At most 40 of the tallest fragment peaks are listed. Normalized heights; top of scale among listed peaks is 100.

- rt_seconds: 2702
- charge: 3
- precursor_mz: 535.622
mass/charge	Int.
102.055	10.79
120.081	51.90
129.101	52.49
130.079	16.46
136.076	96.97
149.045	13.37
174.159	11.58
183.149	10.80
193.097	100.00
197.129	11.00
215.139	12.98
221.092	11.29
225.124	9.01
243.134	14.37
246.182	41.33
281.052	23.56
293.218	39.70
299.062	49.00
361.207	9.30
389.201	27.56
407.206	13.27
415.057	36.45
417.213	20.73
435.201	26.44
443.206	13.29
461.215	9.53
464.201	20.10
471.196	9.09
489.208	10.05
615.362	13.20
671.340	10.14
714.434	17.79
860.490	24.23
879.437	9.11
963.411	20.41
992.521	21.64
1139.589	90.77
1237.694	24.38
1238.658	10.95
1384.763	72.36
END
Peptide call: GYFIRPTVFYDVK, probability 90%
Elemental formula: C79H113N17O19; Bond coverage: 5 of 12; Order not shown by the fragments: G1-Y2, I4-V8, F9-Y10, V12-K13
Annotated peaks:
120.081	Imm-F
129.101	y1-H2O
136.076	Imm-Y
193.097	a2
221.092	b2
246.182	y2
361.207	y3
671.340	y5
1237.694	y10
1384.763	y11

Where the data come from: Digestion enzyme: trypsin.